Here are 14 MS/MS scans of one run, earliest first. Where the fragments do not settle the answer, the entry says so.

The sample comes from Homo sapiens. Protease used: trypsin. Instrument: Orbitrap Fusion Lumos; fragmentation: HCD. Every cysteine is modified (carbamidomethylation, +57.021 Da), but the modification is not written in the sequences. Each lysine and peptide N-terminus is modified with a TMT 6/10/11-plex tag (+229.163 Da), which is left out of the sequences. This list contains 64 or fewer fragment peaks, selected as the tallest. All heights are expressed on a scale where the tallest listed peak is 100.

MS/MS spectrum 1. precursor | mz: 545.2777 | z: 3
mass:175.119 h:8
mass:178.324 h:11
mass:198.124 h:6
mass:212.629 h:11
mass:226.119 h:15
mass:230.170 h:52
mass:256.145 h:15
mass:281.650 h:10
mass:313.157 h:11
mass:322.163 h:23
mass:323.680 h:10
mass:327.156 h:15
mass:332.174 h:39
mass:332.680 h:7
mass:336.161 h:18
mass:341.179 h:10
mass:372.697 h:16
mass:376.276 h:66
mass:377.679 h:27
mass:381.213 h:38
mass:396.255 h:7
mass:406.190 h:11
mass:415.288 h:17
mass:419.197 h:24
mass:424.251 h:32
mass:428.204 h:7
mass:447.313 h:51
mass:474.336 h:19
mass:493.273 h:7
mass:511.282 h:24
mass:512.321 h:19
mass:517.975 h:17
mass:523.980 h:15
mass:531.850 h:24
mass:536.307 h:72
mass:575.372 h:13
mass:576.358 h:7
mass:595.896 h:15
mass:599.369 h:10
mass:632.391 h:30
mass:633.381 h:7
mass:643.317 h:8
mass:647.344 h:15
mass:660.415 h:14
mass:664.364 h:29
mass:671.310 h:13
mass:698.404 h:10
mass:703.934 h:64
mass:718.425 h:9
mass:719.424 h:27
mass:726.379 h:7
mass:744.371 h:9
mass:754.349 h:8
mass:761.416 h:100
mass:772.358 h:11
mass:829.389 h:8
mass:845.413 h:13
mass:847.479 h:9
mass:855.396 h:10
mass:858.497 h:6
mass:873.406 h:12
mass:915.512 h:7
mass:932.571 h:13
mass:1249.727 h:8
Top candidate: GHSCTTPQCK [almost certain, 99%]
Mods: only the fixed ones
Protein's organism: Homo sapiens
Measured neutral mass: 1632.811 Da
Peak identities: int PQ-CO (198.124); b(2)++ (212.629); int PQ (226.119); tag ion (230.170); b(3)++ (256.145); b(4)-H2O++ (327.156); b(4)++ (336.161); y(4)-NH3++ (372.697); y(1) (376.276); b(5)-H2O++ (377.679); y(4)++ (381.213); a(2) (396.255); b(2) (424.251); b(6)-H2O++ (428.204); b(3)-H2O (493.273); b(3) (511.282); y(2) (536.307); a(4) (643.317); y(3)-NH3 (647.344); y(3) (664.364); b(4) (671.310); b(5)-H2O (754.349); y(4) (761.416); b(5) (772.358); a(6) (845.413); b(6)-H2O (855.396); b(6) (873.406)

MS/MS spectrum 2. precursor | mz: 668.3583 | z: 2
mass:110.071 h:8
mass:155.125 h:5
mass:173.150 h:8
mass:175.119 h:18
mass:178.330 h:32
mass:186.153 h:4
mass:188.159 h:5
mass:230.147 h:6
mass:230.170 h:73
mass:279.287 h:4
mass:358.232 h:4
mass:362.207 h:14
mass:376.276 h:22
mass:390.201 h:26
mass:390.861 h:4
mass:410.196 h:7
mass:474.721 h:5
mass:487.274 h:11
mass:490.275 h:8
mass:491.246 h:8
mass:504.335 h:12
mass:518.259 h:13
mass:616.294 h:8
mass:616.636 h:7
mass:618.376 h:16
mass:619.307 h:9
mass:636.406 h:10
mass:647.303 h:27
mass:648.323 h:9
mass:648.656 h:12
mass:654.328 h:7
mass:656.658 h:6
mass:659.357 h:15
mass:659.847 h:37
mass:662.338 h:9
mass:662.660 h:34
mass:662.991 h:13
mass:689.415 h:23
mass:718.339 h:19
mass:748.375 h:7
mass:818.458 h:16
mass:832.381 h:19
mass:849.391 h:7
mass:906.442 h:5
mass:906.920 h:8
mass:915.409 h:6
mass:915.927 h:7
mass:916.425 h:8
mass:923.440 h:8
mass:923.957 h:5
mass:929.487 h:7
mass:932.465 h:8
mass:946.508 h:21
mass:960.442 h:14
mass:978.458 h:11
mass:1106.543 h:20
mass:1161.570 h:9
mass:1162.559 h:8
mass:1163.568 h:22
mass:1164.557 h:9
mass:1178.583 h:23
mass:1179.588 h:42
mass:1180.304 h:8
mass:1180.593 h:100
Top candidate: CQEANQK [almost certain, 99%]
Mods: only the fixed ones
Protein's organism: Homo sapiens
Measured neutral mass: 1334.702 Da
Peak identities: tag ion (230.170); a(1) (362.207); y(1) (376.276); b(1) (390.201); y(2) (504.335); b(2) (518.259); y(3) (618.376); a(3) (619.307); b(3) (647.303); prec-H2O++ (659.357); prec-NH3++ (659.847); y(4) (689.415); b(4) (718.339); y(5) (818.458); b(5) (832.381); y(6)-NH3 (929.487); y(6) (946.508); b(6) (960.442)

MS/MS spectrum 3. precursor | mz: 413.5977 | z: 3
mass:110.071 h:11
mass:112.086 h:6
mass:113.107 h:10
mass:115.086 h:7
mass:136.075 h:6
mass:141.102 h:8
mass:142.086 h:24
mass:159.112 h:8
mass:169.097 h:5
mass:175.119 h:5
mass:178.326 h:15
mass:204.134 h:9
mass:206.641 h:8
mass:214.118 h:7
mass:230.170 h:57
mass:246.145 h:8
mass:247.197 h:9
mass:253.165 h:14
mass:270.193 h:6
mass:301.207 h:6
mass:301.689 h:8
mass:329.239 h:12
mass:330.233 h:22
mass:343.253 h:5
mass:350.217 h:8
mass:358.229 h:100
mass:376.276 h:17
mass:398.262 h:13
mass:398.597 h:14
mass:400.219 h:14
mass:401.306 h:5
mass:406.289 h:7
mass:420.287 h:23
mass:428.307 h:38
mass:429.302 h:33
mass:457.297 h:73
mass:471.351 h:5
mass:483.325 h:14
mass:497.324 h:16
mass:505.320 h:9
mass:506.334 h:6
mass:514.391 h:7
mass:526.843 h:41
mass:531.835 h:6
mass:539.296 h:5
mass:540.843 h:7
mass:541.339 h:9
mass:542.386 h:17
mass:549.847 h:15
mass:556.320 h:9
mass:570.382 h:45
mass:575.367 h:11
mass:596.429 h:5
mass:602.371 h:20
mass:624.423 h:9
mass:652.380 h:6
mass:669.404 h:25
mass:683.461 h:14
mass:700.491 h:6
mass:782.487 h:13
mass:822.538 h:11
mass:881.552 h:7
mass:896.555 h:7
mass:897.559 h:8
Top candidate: GAVLINGLPR [highly likely, 95%]
Mods: only the fixed ones
Protein's organism: Homo sapiens
Measured neutral mass: 1237.771 Da
Peak identities: immonium R-NH3 (112.086); y(1) (175.119); tag ion (230.170); a(2) (330.233); b(2) (358.229); a(3) (429.302); b(3) (457.297); y(5)-NH3 (539.296); a(4) (542.386); y(5) (556.320); b(4) (570.382); y(6)-NH3 (652.380); y(6) (669.404); b(5) (683.461); y(7) (782.487); y(8) (881.552)

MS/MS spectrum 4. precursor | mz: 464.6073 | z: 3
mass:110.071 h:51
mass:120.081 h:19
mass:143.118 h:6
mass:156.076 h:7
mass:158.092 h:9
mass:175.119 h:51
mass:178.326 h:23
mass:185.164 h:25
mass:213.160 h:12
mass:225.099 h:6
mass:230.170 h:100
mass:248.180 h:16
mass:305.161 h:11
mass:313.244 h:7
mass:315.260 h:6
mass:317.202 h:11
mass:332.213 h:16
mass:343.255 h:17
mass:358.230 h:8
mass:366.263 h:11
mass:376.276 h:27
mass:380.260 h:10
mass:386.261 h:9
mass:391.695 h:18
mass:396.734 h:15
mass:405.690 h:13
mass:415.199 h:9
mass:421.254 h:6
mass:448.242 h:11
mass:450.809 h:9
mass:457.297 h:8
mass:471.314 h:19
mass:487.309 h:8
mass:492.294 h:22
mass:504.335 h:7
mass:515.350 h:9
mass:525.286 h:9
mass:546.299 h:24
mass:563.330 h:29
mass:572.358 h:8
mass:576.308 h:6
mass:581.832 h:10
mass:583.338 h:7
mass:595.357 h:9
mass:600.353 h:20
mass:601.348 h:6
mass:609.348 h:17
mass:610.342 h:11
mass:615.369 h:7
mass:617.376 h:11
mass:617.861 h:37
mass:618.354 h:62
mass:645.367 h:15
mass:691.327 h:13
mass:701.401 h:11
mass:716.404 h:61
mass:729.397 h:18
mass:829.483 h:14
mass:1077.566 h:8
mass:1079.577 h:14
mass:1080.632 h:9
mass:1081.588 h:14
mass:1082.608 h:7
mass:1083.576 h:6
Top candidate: IQEEKMR [about even, 50%]
Measured neutral mass: 1390.800 Da
Peak identities: y(1)-NH3 (158.092); y(1) (175.119); tag ion (230.170); a(1) (315.260); y(3)++ (332.213); b(1) (343.255); y(4)++ (396.734); b(2) (471.314); y(6)++ (525.286); a(3) (572.358); b(3)-NH3 (583.338); b(3) (600.353); b(6)++ (609.348); a(4) (701.401); b(4) (729.397)

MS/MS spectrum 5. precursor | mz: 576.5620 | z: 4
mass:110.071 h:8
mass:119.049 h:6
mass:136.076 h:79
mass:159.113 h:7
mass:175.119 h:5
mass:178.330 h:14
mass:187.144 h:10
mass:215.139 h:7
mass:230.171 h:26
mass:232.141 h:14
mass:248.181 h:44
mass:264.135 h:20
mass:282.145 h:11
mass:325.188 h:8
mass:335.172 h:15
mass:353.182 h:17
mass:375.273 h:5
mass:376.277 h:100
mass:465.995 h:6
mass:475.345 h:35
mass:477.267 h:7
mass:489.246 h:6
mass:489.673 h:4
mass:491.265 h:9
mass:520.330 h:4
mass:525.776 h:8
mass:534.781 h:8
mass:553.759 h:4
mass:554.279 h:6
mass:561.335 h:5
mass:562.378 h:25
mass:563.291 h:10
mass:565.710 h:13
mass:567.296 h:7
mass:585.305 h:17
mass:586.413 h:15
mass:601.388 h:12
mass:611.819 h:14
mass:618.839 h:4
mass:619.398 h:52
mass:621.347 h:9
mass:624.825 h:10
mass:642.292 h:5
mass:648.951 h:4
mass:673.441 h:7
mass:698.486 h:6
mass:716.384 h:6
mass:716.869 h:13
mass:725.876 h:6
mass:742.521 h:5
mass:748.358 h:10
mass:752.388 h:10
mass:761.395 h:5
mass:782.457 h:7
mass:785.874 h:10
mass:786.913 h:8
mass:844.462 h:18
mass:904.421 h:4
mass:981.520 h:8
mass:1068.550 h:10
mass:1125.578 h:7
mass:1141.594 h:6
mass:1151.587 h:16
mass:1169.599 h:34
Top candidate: LSLEGDHSTPPSAYGSVK [almost certain, 99%]
Mods: only the fixed ones
Measured neutral mass: 2302.219 Da
Peak identities: immonium H (110.071); immonium Y (136.076); tag ion (230.171); int PPS-H2O (264.135); int PPS (282.145); int PPSA (353.182); y(1) (376.277); y(2) (475.345); b(7)++ (491.265); b(8)-H2O++ (525.776); b(8)++ (534.781); y(3) (562.378); b(9)++ (585.305); y(4)-H2O (601.388); y(4) (619.398); b(10)-H2O++ (624.825); b(12)-H2O++ (716.869); b(12)++ (725.876); b(13)-H2O++ (752.388); b(13)++ (761.395); y(5) (782.457); b(6) (844.462); b(7) (981.520); b(8) (1068.550); b(9)-H2O (1151.587); b(9) (1169.599)

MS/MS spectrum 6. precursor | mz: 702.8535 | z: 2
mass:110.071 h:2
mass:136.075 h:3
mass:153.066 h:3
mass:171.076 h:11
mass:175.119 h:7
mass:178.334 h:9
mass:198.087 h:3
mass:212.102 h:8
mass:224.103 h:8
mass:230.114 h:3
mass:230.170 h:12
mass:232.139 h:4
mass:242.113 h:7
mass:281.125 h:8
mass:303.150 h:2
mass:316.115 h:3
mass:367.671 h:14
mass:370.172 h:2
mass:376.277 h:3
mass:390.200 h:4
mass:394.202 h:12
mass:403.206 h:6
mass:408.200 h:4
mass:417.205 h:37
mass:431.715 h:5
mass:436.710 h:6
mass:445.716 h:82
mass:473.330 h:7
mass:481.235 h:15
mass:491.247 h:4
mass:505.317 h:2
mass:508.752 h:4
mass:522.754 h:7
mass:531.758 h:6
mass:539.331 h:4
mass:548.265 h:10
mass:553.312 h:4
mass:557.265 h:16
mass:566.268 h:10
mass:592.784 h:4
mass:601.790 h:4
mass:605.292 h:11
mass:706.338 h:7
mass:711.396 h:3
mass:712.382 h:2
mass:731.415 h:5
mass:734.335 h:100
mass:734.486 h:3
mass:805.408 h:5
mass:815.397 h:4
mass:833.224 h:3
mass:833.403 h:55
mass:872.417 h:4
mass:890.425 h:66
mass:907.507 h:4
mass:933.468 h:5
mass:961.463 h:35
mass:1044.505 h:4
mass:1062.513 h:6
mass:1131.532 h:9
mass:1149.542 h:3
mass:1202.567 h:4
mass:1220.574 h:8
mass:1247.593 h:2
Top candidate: unassigned
Measured neutral mass: 1403.692 Da

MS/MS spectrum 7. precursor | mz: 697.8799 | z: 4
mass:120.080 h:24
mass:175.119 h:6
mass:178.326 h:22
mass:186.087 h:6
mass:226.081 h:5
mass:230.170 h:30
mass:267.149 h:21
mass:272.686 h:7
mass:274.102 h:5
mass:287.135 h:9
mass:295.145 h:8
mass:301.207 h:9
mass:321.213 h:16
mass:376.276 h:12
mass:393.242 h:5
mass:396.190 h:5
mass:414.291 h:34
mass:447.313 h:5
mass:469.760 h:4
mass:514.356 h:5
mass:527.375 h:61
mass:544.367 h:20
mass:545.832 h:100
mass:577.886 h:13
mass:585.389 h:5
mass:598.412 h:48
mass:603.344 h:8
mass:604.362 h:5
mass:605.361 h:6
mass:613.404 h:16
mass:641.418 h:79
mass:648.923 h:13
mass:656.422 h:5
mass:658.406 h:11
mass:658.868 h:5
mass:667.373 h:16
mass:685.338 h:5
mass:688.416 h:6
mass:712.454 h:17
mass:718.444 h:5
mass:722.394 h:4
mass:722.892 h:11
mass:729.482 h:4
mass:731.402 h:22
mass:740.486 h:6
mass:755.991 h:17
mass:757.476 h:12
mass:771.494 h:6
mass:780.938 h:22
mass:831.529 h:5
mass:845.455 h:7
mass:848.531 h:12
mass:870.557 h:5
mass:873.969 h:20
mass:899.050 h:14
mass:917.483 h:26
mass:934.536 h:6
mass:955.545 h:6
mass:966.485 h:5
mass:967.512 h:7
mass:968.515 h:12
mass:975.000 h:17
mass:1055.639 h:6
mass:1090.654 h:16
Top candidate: ALLANQDSGEVQQDPKYQGLR [almost certain, 99%]
Mods: only the fixed ones
Protein's organism: Homo sapiens
Measured neutral mass: 2787.490 Da
Peak identities: y(1) (175.119); int AN (186.087); tag ion (230.170); int SGE (274.102); b(1) (301.207); b(2) (414.291); b(3) (527.375); y(7)++ (545.832); b(4) (598.412); y(8)++ (603.344); y(9)++ (667.373); b(5) (712.454); y(10)-H2O++ (722.394); y(10)-NH3++ (722.892); y(10)++ (731.402); y(11)++ (780.938); y(12)++ (845.455); y(13)++ (873.969); y(14)++ (917.483); b(7) (955.545); y(15)-NH3++ (966.485); y(15)++ (975.000); y(7) (1090.654)

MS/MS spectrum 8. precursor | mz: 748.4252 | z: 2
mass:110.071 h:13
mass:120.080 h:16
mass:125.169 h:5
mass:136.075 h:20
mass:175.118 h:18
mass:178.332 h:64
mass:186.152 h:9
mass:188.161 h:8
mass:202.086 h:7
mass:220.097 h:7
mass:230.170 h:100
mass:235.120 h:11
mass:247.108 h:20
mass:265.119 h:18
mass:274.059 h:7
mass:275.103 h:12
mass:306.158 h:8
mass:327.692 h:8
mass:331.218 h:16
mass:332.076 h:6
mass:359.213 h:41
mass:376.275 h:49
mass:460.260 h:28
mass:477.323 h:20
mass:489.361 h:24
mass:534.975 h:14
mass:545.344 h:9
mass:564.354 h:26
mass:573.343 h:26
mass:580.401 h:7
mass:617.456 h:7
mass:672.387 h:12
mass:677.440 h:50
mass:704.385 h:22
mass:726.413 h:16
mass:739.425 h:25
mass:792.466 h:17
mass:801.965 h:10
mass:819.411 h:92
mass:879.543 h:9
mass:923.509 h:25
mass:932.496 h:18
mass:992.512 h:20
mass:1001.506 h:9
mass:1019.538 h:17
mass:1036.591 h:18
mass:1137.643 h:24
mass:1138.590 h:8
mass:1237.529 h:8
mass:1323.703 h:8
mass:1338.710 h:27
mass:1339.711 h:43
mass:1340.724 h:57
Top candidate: ETLMDLSTK [almost certain, 99%]
Mods: only the fixed ones
Protein's organism: Homo sapiens
Measured neutral mass: 1494.836 Da
Peak identities: tag ion (230.170); a(1) (331.218); b(1) (359.213); y(1) (376.275); b(2) (460.260); y(2) (477.323); a(3) (545.344); y(3) (564.354); b(3) (573.343); y(4) (677.440); b(4) (704.385); prec-H2O++ (739.425); y(5) (792.466); b(5) (819.411); y(6) (923.509); b(6) (932.496); y(7) (1036.591); y(8) (1137.643)

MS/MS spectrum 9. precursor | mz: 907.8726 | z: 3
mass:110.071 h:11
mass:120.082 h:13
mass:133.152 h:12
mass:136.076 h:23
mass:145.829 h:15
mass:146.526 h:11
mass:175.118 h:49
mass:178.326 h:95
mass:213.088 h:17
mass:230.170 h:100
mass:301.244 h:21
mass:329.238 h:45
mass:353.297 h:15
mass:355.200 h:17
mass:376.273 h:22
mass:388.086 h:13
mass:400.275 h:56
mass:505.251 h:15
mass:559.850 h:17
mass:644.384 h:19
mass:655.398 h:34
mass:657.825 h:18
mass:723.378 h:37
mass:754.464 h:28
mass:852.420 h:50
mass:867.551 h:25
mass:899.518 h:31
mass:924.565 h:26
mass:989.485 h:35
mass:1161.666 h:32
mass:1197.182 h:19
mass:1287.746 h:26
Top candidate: VAPSAVLGPNVSIGKGVTVGEGVR [highly likely, 90%]
Mods: only the fixed ones
Protein's organism: Homo sapiens
Measured neutral mass: 2720.596 Da
Peak identities: y(1) (175.118); tag ion (230.170); a(1) (301.244); b(1) (329.238); b(2) (400.275); y(11)++ (644.384); b(5) (655.398); b(6) (754.464); b(7) (867.551); y(16)++ (899.518); b(8) (924.565); y(22)++ (1161.666); y(23)++ (1197.182); y(11) (1287.746)

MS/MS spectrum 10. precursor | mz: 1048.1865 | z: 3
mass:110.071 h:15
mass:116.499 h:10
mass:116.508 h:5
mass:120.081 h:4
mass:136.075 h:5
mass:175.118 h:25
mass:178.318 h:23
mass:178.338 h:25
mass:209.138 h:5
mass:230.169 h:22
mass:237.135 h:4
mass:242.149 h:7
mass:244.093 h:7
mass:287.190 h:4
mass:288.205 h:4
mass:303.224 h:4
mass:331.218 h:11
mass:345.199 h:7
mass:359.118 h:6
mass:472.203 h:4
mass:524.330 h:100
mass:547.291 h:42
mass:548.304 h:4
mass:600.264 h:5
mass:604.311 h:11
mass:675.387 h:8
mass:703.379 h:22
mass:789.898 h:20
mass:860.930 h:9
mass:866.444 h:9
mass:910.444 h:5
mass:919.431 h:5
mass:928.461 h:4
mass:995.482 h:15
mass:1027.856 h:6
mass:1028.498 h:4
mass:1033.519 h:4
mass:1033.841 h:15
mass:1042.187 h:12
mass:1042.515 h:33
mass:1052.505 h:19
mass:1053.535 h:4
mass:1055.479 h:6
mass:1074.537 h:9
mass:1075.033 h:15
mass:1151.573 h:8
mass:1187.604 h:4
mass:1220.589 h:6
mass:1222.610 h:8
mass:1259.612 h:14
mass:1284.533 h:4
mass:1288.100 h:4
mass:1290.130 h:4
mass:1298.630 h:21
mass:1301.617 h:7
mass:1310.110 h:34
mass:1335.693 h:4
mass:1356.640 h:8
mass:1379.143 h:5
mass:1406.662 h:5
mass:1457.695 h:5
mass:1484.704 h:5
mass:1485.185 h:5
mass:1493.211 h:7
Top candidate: TTDGVYEGVAIGGDRYPGSTFMDHVLR [almost certain, 99%]
Mods: only the fixed ones
Protein's organism: Homo sapiens
Measured neutral mass: 3141.538 Da
Peak identities: immonium H (110.071); immonium F (120.081); immonium Y (136.075); y(1) (175.118); int HV-CO (209.138); tag ion (230.169); int HV (237.135); int AIG (242.149); y(2) (288.205); a(1) (303.224); b(1) (331.218); y(4) (524.330); b(3) (547.291); b(4) (604.311); a(5) (675.387); b(5) (703.379); y(13)++ (789.898); b(15)++ (860.930); b(6) (866.444); b(7) (995.482); prec-H2O+++ (1042.187); prec-NH3+++ (1042.515); b(8) (1052.505); y(20)++ (1074.537); y(20)++ M+1 (1075.033); b(9) (1151.573); y(22)++ (1220.589); b(10) (1222.610); y(11) (1259.612); y(24)-NH3++ (1290.130); y(24)++ (1298.630); b(23)++ (1310.110); b(11) (1335.693); y(26)++ (1406.662); b(26)++ (1484.704)

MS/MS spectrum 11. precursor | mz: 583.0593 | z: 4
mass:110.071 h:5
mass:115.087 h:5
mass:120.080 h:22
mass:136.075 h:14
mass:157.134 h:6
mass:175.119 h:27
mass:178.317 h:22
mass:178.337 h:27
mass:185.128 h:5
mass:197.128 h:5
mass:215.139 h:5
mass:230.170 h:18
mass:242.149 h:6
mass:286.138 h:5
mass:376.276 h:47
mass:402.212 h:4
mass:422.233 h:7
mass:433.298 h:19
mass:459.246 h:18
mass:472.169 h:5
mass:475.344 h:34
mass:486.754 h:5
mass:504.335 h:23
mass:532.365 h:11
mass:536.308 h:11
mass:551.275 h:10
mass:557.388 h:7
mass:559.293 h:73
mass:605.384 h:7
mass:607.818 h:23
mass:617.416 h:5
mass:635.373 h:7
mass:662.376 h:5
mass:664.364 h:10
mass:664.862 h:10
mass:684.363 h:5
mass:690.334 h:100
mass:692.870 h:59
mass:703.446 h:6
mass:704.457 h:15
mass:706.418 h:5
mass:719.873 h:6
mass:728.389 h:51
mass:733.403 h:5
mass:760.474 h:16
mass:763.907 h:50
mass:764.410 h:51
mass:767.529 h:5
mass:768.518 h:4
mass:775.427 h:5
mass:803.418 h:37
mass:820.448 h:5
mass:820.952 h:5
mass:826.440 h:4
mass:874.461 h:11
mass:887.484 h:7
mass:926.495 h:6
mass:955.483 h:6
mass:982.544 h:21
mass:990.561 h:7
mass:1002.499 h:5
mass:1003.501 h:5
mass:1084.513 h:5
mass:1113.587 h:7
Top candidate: VDDMLAAGLLEELRDFHR [almost certain, 99%]
Mods: only the fixed ones
Protein's organism: Homo sapiens
Measured neutral mass: 2328.208 Da
Peak identities: immonium H (110.071); immonium F (120.080); int LA-CO (157.134); y(1) (175.119); int LA (185.128); tag ion (230.170); int AGL (242.149); y(6)++ (422.233); y(3) (459.246); y(7)++ (486.754); y(8)++ (551.275); b(3) (559.293); y(9)++ (607.818); y(10)++ (664.364); y(10)++ M+1 (664.862); y(11)-NH3++ (684.363); b(4) (690.334); y(11)++ (692.870); y(12)-NH3++ (719.873); y(12)++ (728.389); y(13)++ (763.907); y(13)++ M+1 (764.410); a(5) (775.427); b(5) (803.418); y(14)++ (820.448); y(14)++ M+1 (820.952); y(6)-NH3 (826.440); b(6) (874.461); y(7)-NH3 (955.483); y(8)-NH3 (1084.513)

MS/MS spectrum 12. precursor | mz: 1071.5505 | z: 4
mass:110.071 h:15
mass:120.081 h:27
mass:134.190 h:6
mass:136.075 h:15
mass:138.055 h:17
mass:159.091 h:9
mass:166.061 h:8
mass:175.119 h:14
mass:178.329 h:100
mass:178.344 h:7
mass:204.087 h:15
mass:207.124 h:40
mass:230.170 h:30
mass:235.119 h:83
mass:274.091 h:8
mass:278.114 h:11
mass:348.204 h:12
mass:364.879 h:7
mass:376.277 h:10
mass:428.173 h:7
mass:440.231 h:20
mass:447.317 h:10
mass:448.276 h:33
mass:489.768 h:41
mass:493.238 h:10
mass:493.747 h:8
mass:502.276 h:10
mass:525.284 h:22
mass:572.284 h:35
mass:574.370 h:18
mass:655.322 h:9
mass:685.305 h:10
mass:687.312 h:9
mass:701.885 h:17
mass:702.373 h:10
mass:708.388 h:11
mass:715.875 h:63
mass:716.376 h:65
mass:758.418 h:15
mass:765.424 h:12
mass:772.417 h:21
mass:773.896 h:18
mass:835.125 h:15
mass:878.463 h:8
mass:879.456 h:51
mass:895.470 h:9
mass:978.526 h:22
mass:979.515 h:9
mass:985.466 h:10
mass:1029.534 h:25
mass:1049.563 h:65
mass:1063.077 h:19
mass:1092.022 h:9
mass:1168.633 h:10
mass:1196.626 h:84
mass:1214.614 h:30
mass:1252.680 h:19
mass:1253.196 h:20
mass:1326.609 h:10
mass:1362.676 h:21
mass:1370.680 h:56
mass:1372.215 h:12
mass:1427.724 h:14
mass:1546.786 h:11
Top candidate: AFPYGNVAFPHLPGSAPSWPSLVDTSKQWDYYAR [highly likely, 90%]
Mods: only the fixed ones
Protein's organism: Homo sapiens
Measured neutral mass: 4282.173 Da
Peak identities: immonium H (110.071); immonium F (120.081); immonium Y (136.075); immonium W (159.091); y(1) (175.119); int PH-CO (207.124); tag ion (230.170); int PH (235.119); int PHL (348.204); b(2) (448.276); int PHLPG (502.276); y(4) (572.284); y(5) (687.312); b(4) (708.388); b(11)++ (715.875); b(11)++ M+1 (716.376); b(12)++ (772.417); y(10)++ (773.896); b(6) (879.456); b(7) (978.526); y(15)++ (1029.534); b(8) (1049.563); a(9) (1168.633); b(9) (1196.626); y(18)++ (1214.614); y(22)++ (1370.680); y(9)-H2O (1427.724); y(10) (1546.786)

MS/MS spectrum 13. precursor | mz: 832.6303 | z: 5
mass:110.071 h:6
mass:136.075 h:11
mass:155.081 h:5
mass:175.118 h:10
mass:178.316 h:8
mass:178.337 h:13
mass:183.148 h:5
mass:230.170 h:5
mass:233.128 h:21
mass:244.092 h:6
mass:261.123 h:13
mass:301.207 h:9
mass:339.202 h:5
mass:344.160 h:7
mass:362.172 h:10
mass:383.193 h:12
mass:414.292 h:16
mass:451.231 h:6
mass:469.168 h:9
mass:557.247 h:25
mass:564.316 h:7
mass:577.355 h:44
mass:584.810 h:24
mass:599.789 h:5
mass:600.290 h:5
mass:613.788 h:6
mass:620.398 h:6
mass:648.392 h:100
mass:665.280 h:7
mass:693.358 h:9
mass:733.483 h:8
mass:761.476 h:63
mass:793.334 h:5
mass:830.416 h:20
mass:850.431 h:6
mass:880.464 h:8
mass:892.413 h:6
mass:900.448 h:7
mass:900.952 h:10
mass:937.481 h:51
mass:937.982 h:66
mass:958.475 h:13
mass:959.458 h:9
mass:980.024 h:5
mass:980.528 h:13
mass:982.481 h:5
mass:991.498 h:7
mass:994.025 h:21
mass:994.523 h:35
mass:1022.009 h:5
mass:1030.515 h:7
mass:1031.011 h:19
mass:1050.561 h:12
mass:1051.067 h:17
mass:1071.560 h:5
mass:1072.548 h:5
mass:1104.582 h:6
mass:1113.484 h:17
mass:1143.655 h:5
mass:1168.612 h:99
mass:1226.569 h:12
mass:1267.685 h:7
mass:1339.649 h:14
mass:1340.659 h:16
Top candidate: ALYAIPGLDYVSHEDILPYTSTDQVPIQHELFER [almost certain, 99%]
Mods: only the fixed ones
Protein's organism: Homo sapiens
Measured neutral mass: 4158.115 Da
Peak identities: immonium H (110.071); immonium Y (136.075); int PG (155.081); y(1) (175.118); tag ion (230.170); int PY-CO (233.128); int DQ (244.092); int PY (261.123); b(1) (301.207); int PIQ (339.202); int PYT-H2O (344.160); int PYT (362.172); int PGLD (383.193); b(2) (414.292); y(3) (451.231); int SHED (469.168); y(4) (564.316); b(3) (577.355); y(9)++ (584.810); a(4) (620.398); b(4) (648.392); int PYTSTD (665.280); y(5) (693.358); a(5) (733.483); b(5) (761.476); y(6) (830.416); y(15)++ (900.448); y(15)++ M+1 (900.952); b(15)++ (937.481); b(15)++ M+1 (937.982); y(7) (958.475); b(16)++ (994.025); b(16)++ M+1 (994.523); y(17)++ (1030.515); b(17)++ (1050.561); b(17)++ M+1 (1051.067); y(8) (1071.560); b(9) (1143.655); y(9) (1168.612); y(10) (1267.685)

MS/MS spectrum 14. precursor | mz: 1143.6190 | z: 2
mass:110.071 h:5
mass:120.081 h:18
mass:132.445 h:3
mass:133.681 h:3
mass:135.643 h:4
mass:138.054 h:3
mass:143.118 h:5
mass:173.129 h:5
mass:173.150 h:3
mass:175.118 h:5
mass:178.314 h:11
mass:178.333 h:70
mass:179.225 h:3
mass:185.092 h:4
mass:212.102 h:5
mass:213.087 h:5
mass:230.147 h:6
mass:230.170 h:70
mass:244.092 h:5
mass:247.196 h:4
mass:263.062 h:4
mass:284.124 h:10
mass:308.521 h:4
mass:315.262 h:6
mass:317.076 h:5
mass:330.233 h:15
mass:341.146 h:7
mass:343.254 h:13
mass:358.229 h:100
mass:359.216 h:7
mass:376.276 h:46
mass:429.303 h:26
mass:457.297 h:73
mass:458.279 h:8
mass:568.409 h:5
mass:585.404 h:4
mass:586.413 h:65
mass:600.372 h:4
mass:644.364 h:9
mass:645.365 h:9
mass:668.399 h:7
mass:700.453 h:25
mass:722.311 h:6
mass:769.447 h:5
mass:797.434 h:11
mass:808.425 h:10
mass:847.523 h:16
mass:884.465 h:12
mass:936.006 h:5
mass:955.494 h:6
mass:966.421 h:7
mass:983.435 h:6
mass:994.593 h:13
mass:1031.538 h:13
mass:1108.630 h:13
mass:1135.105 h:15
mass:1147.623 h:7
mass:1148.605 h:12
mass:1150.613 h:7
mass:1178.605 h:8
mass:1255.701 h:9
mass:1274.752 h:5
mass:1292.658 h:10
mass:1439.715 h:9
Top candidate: QVPNESFFNFFNPLK [almost certain, 99%]
Mods: only the fixed ones
Protein's organism: Homo sapiens
Measured neutral mass: 2285.223 Da
Peak identities: immonium F (120.081); int PN (212.102); tag ion (230.170); int NE (244.092); a(1) (330.233); int PNE (341.146); b(1) (358.229); y(1) (376.276); a(2) (429.303); b(2) (457.297); y(3) (586.413); b(4) (668.399); y(4) (700.453); int PNESFF (722.311); b(5) (797.434); y(5) (847.523); b(6) (884.465); y(6) (994.593); b(7) (1031.538); y(7) (1108.630); prec-NH3++ (1135.105); a(8) (1150.613); b(8) (1178.605); y(8) (1255.701); b(9) (1292.658); b(10) (1439.715)